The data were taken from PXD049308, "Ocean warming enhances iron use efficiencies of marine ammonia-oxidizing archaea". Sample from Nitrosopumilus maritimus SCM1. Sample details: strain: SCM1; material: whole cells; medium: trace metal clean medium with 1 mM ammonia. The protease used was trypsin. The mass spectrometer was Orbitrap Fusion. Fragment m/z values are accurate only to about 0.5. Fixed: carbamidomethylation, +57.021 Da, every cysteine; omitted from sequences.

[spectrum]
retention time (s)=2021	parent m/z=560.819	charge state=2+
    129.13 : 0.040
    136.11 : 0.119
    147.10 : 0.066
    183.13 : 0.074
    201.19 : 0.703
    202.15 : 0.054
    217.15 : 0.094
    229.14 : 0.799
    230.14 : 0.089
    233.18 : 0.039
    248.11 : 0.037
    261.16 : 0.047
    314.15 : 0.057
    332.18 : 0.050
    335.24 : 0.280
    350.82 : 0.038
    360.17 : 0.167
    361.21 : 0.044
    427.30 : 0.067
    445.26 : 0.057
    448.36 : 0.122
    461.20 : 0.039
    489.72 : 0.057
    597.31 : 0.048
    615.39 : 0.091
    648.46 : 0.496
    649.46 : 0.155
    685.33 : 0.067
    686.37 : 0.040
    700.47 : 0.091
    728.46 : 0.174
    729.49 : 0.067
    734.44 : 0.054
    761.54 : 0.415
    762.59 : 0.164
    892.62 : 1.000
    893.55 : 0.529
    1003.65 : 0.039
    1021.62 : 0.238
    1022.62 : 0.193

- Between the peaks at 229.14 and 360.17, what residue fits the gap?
  The observed gap, 131.03, agrees with the residue mass of methionine (M), 131.04.

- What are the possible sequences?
  * VEMLSLISTK (secure, 99%)

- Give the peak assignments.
  y1 147.10 | y2 248.11 | y3 335.24 | y4 448.36 | y6 648.46 | y7 761.54 | y8 892.62 | y9 1021.62 | b2 229.14 | b3 360.17 | y1-H2O 129.13 | y9-H2O 1003.65 | a2 201.19 | a3 332.18 | a4 445.26 | b3+i 361.21 | y6+i 649.46 | y7+i 762.59 | y8+i 893.55 | y9+i 1022.62

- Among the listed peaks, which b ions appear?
  b2 and b3.